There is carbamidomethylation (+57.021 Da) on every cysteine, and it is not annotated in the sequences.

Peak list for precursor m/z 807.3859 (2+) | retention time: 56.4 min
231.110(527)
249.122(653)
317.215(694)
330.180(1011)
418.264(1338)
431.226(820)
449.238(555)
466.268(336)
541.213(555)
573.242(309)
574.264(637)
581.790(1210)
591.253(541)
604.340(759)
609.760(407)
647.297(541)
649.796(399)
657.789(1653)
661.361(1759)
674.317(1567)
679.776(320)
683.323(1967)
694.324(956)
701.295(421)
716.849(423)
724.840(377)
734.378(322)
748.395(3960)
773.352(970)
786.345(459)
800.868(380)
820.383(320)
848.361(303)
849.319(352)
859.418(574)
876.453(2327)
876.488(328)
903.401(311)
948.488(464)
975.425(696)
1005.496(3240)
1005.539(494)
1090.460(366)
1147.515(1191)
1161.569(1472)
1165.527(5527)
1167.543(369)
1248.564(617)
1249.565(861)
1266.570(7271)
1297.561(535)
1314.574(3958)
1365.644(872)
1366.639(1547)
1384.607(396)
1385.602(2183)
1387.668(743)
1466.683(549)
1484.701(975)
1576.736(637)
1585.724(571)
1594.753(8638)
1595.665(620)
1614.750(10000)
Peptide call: FTVTCEQSGWTGIK [firm]
PTMs: only the fixed ones
Calculated monoisotopic mass: 1612.7555 Da
Error: +1.1 ppm
Precursor neutral mass: 1612.757 Da
Interpreted peaks:
231.110(527) = b_2-H2O+
249.122(653) = b_2+
317.215(694) = y_3+
330.180(1011) = b_3-H2O+
418.264(1338) = y_4+
431.226(820) = b_4-H2O+
449.238(555) = b_4+
466.268(336) = unassigned
541.213(555) = unassigned
573.242(309) = unassigned
574.264(637) = y_10-H2O++
581.790(1210) = unassigned
591.253(541) = b_5-H2O+
604.340(759) = y_5+
609.760(407) = unassigned
647.297(541) = unassigned
649.796(399) = unassigned
657.789(1653) = unassigned
661.361(1759) = y_6+
674.317(1567) = y_12-H2O++
679.776(320) = unassigned
683.323(1967) = y_12++
694.324(956) = unassigned
701.295(421) = unassigned
716.849(423) = unassigned
724.840(377) = y_13-H2O++
734.378(322) = unassigned
748.395(3960) = y_7+
773.352(970) = unassigned
786.345(459) = unassigned
800.868(380) = unassigned
820.383(320) = unassigned
848.361(303) = b_7-H2O+
849.319(352) = unassigned
859.418(574) = y_8-NH3+
876.453(2327) = y_8+
876.488(328) = unassigned
903.401(311) = unassigned
948.488(464) = unassigned
975.425(696) = unassigned
1005.496(3240) = y_9+
1005.539(494) = unassigned
1090.460(366) = unassigned
1147.515(1191) = y_10-H2O+
1161.569(1472) = unassigned
1165.527(5527) = y_10+
1167.543(369) = unassigned
1248.564(617) = y_11-H2O+
1249.565(861) = y_11-H2O+ 13C
1266.570(7271) = y_11+
1297.561(535) = b_11+
1314.574(3958) = unassigned
1365.644(872) = y_12+
1366.639(1547) = unassigned
1384.607(396) = unassigned
1385.602(2183) = unassigned
1387.668(743) = unassigned
1466.683(549) = y_13+
1484.701(975) = unassigned
1576.736(637) = unassigned
1585.724(571) = unassigned
1594.753(8638) = unassigned
1595.665(620) = unassigned
1614.750(10000) = unassigned

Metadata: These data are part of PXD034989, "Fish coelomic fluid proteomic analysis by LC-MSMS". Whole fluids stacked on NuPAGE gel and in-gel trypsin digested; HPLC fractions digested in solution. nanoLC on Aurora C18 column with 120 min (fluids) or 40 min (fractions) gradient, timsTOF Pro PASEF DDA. Proteolysis was carried out with trypsin. The instrument was timsTOF Pro.